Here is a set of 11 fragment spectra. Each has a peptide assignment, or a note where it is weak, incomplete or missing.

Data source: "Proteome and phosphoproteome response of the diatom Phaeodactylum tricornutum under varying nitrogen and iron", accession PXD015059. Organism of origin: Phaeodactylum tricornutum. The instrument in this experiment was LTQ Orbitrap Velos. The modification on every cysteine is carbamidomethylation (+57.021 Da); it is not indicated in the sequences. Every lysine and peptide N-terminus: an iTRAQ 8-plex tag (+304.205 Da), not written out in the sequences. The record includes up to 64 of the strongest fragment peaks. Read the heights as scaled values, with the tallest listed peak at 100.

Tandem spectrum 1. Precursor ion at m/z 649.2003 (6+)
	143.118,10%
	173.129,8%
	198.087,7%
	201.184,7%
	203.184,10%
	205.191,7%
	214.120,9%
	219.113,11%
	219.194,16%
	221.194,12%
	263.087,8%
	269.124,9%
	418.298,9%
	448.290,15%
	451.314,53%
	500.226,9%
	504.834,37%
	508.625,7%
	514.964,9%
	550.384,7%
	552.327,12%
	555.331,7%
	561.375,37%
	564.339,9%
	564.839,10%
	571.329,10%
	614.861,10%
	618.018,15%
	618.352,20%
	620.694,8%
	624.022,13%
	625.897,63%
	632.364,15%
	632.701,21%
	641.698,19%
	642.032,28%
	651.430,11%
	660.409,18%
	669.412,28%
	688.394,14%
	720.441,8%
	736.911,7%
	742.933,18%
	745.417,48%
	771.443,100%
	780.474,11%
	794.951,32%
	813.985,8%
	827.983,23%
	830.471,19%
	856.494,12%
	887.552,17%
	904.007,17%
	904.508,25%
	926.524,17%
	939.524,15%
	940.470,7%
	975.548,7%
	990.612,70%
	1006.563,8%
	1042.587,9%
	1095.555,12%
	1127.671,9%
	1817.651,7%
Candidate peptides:
  KASLLESM(ox)GLGGTAAAFAVNFTHPIETVK isolated at M+1, probability 0.98
Identified fragments:
mz,ion
451.314,y1
550.384,y2
651.430,y3
780.474,y4
990.612,y6
1127.671,y7
564.339,y7^2+
614.861,y8^2+
688.394,y9^2+
745.417,y10^2+
794.951,y11^2+
830.471,y12^2+
904.007,y13^2+
939.524,y14^2+
448.290,b3^2+
504.834,b4^2+
561.375,b5^2+
625.897,b6^2+
669.412,b7^2+
742.933,b8^2+
771.443,b9^2+
827.983,b10^2+
856.494,b11^2+
1006.563,b15^2+
555.331,y7-H2O^2+
736.911,y10-NH3^2+
660.409,b7-H2O^2+
926.524,b13-H2O^2+
214.120,internal VN
219.113,internal AF
500.226,internal NFTH
564.839,y7^2+ isotope
904.508,y13^2+ isotope

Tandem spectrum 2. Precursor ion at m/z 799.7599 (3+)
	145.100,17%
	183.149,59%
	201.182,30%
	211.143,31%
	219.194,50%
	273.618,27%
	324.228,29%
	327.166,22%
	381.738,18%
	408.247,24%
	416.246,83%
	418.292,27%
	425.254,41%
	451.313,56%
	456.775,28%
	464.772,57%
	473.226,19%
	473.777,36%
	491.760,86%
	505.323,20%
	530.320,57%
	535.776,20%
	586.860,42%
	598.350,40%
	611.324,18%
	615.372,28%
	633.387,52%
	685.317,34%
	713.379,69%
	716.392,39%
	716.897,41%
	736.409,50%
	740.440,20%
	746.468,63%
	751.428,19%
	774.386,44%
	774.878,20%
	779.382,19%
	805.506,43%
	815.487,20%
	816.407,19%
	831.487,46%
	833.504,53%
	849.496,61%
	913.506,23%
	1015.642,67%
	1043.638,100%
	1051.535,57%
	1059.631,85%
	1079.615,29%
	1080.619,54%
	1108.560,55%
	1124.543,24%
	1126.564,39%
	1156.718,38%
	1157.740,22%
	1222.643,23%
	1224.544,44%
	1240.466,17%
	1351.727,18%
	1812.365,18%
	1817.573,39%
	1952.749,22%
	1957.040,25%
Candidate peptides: unidentified

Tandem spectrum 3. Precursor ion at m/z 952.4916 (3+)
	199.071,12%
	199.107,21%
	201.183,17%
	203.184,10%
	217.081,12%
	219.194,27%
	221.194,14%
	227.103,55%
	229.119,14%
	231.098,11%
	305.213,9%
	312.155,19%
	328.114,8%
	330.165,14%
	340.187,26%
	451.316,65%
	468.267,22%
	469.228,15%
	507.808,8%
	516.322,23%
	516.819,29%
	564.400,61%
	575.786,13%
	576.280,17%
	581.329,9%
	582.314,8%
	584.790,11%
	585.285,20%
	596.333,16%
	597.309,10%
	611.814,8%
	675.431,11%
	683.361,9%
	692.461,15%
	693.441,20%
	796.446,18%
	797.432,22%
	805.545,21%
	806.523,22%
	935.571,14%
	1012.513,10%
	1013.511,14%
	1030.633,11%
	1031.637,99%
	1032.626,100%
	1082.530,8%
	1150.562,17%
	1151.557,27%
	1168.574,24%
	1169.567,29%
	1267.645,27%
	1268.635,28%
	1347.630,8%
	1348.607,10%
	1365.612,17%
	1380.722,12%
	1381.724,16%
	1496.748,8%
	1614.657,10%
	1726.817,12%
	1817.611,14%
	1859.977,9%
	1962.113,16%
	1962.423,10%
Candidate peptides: no peptide assigned

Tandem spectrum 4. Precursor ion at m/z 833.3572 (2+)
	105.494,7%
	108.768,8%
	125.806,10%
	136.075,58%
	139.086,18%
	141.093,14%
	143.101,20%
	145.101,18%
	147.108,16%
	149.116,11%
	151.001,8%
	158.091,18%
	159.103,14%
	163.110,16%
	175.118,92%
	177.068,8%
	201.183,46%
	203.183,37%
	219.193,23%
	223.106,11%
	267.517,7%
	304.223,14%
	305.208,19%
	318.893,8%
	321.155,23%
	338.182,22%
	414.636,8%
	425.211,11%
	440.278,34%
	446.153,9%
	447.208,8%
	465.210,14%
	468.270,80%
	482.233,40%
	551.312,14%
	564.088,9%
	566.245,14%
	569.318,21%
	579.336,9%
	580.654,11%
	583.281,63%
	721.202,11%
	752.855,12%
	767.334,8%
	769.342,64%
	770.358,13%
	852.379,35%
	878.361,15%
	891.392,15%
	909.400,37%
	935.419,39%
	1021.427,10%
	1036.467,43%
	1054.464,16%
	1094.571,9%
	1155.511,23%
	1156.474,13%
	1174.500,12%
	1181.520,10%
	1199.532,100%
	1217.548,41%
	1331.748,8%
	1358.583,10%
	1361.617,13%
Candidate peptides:
  YTM(ox)T(ph)GETGSYR, probability 0.98
Identified fragments:
mz,ion
175.118,y1
338.182,y2
425.211,y3
482.233,y4
583.281,y5
769.342,y7
468.270,b1
569.318,b2
158.091,y1-NH3
321.155,y2-NH3
465.210,y4-NH3
566.245,y5-NH3
852.379,y8-H3PO4
551.312,b2-H2O
440.278,a1
136.075,imm Y
305.208,intact tag
770.358,y7 isotope

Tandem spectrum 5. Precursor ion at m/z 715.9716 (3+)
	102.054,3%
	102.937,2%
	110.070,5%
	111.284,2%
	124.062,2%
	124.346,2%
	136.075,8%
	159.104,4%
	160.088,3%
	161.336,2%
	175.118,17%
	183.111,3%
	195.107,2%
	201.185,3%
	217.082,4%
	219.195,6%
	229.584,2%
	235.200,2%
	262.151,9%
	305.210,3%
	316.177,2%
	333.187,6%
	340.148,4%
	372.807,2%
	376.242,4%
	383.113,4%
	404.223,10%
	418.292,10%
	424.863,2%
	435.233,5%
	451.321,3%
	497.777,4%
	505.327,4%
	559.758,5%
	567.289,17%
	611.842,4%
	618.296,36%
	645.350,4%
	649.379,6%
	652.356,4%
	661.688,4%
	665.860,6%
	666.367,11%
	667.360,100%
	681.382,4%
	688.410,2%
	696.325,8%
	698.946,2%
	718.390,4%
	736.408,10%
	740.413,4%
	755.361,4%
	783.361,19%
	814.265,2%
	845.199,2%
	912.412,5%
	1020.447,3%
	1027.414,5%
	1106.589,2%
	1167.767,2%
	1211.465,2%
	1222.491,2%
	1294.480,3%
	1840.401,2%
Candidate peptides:
  LSSGSTS(ph)DDESEYAASR, probability 0.80
  LSSGST(ph)SDDESEYAASR, probability 0.15
These differ only in where the modification sits.
Identified fragments for the leading candidate:
mz,ion
175.118,y1
262.151,y2
333.187,y3
404.223,y4
567.289,y5
696.325,y6
783.361,y7
912.412,y8
1027.414,y9
418.292,b1
505.327,b2
649.379,b4
736.408,b5
340.148,y6-NH3^2+
1211.465,y11-H3PO4
718.390,b5-H2O
102.054,imm E
136.075,imm Y
305.210,intact tag

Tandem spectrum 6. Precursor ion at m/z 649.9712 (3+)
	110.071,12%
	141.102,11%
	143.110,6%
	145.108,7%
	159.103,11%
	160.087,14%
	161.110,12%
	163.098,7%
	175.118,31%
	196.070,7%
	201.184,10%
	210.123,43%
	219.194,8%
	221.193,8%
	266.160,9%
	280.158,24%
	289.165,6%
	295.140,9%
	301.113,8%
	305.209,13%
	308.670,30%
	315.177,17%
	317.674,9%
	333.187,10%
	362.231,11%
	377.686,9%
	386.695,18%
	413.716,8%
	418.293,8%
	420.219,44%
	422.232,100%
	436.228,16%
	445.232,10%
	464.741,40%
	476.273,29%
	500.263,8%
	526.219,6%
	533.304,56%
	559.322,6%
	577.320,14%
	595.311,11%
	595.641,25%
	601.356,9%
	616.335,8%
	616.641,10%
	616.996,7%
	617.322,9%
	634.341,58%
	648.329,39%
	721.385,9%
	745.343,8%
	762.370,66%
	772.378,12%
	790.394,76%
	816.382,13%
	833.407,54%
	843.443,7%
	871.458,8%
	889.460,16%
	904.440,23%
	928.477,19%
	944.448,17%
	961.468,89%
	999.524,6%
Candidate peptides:
  GNTGSS(ph)VGAANDLSSAR, probability 0.70
  GNTGS(ph)SVGAANDLSSAR, probability 0.30
These differ only in where the modification sits.
Identified fragments for the leading candidate:
mz,ion
175.118,y1
333.187,y3
420.219,y4
533.304,y5
648.329,y6
762.370,y7
833.407,y8
904.440,y9
961.468,y10
362.231,b1
476.273,b2
577.320,b3
634.341,b4
721.385,b5
315.177,y3-H2O
745.343,y7-NH3
816.382,y8-NH3
944.448,y10-NH3
559.322,b3-H2O
616.335,b4-H2O
790.394,b6-H3PO4
889.460,b7-H3PO4
617.322,p-H3PO4^3+
301.113,internal AND
305.209,intact tag

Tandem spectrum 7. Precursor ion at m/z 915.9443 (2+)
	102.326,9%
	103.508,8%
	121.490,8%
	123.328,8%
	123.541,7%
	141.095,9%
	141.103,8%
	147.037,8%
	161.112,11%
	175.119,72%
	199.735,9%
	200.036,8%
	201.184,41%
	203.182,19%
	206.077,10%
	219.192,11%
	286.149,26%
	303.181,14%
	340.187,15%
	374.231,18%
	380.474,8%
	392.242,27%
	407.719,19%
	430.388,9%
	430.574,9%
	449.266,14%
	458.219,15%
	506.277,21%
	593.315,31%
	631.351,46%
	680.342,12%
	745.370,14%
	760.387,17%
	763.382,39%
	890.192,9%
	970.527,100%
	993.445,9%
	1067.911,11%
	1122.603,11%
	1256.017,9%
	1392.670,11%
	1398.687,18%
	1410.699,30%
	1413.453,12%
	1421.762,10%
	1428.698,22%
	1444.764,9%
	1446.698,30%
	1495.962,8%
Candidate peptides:
  SGGSST(ph)PIETNLQR, probability 0.95
Identified fragments:
mz,ion
175.119,y1
303.181,y2
631.351,y5
760.387,y6
970.527,y8
392.242,b1
449.266,b2
506.277,b3
593.315,b4
680.342,b5
286.149,y2-NH3
763.382,b6-H3PO4
340.187,internal PIE
458.219,internal IETN

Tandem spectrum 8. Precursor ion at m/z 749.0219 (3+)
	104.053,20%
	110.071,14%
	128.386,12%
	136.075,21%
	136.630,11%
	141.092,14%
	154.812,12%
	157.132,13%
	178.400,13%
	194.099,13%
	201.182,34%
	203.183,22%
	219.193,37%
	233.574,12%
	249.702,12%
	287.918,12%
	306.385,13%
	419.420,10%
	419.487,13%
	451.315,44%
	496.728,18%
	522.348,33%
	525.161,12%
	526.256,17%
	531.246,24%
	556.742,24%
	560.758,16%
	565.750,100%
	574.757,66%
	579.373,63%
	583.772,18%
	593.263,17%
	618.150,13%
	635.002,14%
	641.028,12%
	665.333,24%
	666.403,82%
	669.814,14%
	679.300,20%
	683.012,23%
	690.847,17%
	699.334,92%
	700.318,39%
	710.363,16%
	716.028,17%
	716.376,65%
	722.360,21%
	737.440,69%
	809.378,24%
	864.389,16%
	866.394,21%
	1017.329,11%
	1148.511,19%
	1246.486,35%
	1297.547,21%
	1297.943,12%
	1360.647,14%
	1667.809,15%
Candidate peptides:
  SSADGSGGS(ph)SSMLASGAK, probability 0.70
  SSADGSGGSS(ph)SMLASGAK, probability 0.15
  SSADGSGGSSS(ph)MLASGAK, probability 0.10
These differ only in where the modification sits.
Identified fragments for the leading candidate:
mz,ion
451.315,y1
522.348,y2
579.373,y3
666.403,y4
737.440,y5
665.333,b4
722.360,b5
809.378,b6
866.394,b7
1246.486,b11-H2O
1297.547,b12-H3PO4
104.053,imm M

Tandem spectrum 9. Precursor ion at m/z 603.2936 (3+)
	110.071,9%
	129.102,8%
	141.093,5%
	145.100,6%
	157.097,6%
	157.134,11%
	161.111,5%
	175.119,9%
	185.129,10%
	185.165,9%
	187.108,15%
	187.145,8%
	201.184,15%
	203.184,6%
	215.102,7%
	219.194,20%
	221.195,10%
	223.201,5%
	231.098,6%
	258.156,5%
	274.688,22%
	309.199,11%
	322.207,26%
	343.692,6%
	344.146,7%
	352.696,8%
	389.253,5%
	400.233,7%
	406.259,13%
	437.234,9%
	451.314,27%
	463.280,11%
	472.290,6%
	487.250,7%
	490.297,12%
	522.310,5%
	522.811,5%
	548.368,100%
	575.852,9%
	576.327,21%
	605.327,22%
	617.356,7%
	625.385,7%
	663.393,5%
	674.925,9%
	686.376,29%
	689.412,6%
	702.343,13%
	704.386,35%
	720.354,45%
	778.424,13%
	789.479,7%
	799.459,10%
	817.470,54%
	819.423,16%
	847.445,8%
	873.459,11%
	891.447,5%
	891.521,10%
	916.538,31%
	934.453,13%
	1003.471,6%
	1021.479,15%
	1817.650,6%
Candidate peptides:
  TT(ph)SLSDVDDTLTR, probability 0.50
  TTS(ph)LSDVDDTLTR, probability 0.45
These differ only in where the modification sits.
Identified fragments for the leading candidate:
mz,ion
175.119,y1
389.253,y3
490.297,y4
605.327,y5
720.354,y6
819.423,y7
934.453,y8
1021.479,y9
406.259,b1
258.156,y2-H2O
472.290,y4-H2O
702.343,y6-H2O
1003.471,y9-H2O
576.327,b3-H3PO4
689.412,b4-H3PO4

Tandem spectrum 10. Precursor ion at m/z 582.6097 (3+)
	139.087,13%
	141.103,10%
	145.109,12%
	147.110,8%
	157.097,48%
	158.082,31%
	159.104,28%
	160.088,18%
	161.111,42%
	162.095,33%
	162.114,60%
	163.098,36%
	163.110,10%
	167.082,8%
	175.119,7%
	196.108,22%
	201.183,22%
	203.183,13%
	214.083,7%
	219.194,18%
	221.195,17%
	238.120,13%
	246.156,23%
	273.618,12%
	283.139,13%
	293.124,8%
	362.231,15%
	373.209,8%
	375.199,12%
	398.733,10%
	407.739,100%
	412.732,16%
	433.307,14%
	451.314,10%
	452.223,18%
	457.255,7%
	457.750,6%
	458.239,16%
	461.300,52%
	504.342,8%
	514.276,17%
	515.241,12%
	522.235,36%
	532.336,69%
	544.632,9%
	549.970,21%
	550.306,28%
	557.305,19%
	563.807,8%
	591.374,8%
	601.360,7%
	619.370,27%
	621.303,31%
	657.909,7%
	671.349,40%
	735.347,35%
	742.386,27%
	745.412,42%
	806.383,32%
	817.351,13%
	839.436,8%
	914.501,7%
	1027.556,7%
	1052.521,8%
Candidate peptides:
  GVASGS(ph)PANVM(ox)EAR, probability 0.98
Identified fragments:
mz,ion
175.119,y1
246.156,y2
375.199,y3
522.235,y4
621.303,y5
735.347,y6
806.383,y7
452.223,y8^2+
362.231,b1
461.300,b2
532.336,b3
619.370,b4
458.239,y4-CH4SO
557.305,y5-CH4SO
671.349,y6-CH4SO
742.386,y7-CH4SO
839.436,y8-CH4SO
515.241,y10-H3PO4^2+
601.360,b4-H2O
745.412,b6-H3PO4
1027.556,b9-H3PO4
433.307,a2
504.342,a3
591.374,a4
283.139,internal PAN

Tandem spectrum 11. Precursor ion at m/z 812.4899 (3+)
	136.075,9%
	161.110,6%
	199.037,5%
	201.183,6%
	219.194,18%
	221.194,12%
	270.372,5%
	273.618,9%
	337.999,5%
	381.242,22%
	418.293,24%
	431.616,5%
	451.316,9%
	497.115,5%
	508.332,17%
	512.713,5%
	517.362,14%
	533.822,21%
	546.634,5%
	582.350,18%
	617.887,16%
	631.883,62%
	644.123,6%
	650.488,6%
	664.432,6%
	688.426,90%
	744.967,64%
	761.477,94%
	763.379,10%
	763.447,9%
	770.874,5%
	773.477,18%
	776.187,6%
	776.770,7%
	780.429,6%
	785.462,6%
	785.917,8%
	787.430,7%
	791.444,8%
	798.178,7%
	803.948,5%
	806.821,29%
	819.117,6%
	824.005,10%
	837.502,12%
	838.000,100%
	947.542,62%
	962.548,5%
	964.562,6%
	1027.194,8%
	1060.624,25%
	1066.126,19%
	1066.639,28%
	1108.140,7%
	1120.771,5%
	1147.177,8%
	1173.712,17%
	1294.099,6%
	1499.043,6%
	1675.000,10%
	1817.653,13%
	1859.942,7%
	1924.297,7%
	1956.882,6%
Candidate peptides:
  TKNNPVLIGEPGVGK, probability 0.99
Identified fragments:
mz,ion
451.316,y1
508.332,y2
664.432,y4
761.477,y5
381.242,y5^2+
947.542,y7
1060.624,y8
1173.712,y9
1066.639,b4
533.822,b4^2+
582.350,b5^2+
631.883,b6^2+
688.426,b7^2+
744.967,b8^2+
773.477,b9^2+
1675.000,b10
838.000,b10^2+
964.562,b13^2+
806.821,p-NH3^3+